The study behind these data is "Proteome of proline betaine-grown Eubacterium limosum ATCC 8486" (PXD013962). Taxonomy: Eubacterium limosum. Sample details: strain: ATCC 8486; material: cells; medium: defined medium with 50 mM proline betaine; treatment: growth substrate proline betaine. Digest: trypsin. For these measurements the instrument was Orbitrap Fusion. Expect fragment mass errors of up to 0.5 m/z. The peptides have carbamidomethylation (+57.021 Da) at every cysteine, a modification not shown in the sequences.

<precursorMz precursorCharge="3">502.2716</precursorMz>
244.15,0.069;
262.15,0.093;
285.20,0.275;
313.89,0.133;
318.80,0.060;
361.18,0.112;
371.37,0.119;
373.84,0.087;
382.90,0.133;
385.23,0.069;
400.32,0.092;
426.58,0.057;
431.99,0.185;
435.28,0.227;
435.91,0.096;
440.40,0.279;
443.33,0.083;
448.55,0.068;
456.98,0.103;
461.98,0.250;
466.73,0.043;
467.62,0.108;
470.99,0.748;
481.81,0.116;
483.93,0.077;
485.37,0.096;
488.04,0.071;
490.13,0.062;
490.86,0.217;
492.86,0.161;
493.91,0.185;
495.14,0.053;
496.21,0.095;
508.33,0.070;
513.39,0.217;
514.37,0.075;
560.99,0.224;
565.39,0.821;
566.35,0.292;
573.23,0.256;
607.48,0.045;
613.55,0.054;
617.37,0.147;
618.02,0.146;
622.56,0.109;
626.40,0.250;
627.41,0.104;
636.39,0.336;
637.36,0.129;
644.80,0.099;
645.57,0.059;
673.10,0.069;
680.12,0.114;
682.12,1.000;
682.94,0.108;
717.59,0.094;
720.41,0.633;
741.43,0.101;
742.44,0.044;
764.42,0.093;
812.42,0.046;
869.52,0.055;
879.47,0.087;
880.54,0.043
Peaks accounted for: 262.15 (y2 +DK) | 361.18 (y3 +V) | 508.33 (y4 +F) | 565.39 (y5 +G) | 636.39 (y6 +A) | 318.80 (y6²⁺) | 764.42 (y7 +Q) | 382.90 (y7²⁺) | 879.47 (y8 +D) | 440.40 (y8²⁺) | 618.02 (y11²⁺ +ELL) | 400.32 (b4) | 513.39 (b5 +L) | 626.40 (b6 +L) | 313.89 (b6²⁺) | 741.43 (b7 +D) | 371.37 (b7²⁺) | 869.52 (b8 +Q) | 435.28 (b8²⁺) | 470.99 (b9²⁺ +A) | 573.23 (b11²⁺ +GF) | 622.56 (b12²⁺ +V) | 244.15 (y2-H2O) | 461.98 (b9-H2O²⁺) | 613.55 (b12-H2O²⁺) | 680.12 (b13²⁺ or y13-H2O²⁺) | 514.37 (b5 M+1) | 566.35 (y5 M+1) | 627.41 (b6 M+1) | 637.36 (y6 M+1) | 742.44 (b7 M+1) | 880.54 (y8 M+1)
Putative peptide: KAAELLDQAGFVDK (99%)
Formula: C67H109N17O22; Share of listed intensity explained: 54%; Bond coverage: 10 of 13; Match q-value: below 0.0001; Order taken from the database: K1-A3, D13-K14